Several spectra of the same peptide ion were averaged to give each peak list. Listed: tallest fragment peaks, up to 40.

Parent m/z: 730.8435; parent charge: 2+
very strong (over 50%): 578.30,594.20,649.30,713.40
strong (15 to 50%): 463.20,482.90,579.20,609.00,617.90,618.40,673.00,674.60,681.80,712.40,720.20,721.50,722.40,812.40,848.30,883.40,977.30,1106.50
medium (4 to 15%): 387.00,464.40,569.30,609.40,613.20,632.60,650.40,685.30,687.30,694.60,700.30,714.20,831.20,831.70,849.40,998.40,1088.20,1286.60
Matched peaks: y3 +C(+57.02)QR 463.20; y4 +D 578.30; y5 +A 649.30; y6 +A 720.20; y7 +Q 848.30; y8 +E 977.30; y9 +E 1106.50; y10(2+) +Q 617.90; y11(2+) +L 674.60; b5 613.20; b7 +QA 812.40; b8 +A 883.40; b9 +D 998.40; b11 +C(+57.02)Q 1286.60; precursor-H2O(2+) 721.50; y3+i 464.40; y4+i 579.20; y5+i 650.40; y7+i 849.40
Proposed sequence: ILQEEQAADC(+57.02)QR
Reliability: 99%
Modified residues: carbamidomethylation on C10 | Molecular formula: C58H97N19O23S | Calculated mass: 1459.6725 Da | Share of listed intensity explained: 56%

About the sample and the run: The material is from Schizosaccharomyces pombe. For these spectra the fragmentation method was CID. Fragment m/z values are accurate only to about 0.5.